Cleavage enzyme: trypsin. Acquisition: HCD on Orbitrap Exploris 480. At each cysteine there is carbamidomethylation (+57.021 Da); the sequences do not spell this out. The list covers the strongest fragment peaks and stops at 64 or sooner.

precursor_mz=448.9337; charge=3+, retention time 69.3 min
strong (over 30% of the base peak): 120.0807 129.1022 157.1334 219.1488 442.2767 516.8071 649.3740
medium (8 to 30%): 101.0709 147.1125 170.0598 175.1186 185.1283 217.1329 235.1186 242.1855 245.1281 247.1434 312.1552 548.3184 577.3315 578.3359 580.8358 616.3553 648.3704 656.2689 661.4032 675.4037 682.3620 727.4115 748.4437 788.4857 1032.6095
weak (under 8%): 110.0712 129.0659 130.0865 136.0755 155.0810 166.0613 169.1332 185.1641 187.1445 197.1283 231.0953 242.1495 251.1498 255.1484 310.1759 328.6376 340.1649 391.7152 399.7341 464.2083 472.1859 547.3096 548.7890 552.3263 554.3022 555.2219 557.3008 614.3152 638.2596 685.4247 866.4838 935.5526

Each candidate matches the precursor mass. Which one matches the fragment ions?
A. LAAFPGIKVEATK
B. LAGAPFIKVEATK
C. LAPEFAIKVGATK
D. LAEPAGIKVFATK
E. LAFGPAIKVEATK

Selected: B, LAGAPFIKVEATK. b and y ions matched in the spectrum: 8 for A, 12 for B, 4 for C, 4 for D and 8 for E.

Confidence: 99%
Marked peaks: 120.0807 (imm. F), 129.1022 (y1-H2O), 130.0865 (y1-NH3), 147.1125 (y1), 157.1334 (a2), 185.1283 (b2), 242.1495 (b3), 516.8071 (y9(2+)), 547.3096 (y5), 552.3263 (y10(2+)), 580.8358 (y11(2+)), 616.3553 (y12(2+)), 675.4037 (y6), 788.4857 (y7), 935.5526 (y8), 1032.6095 (y9)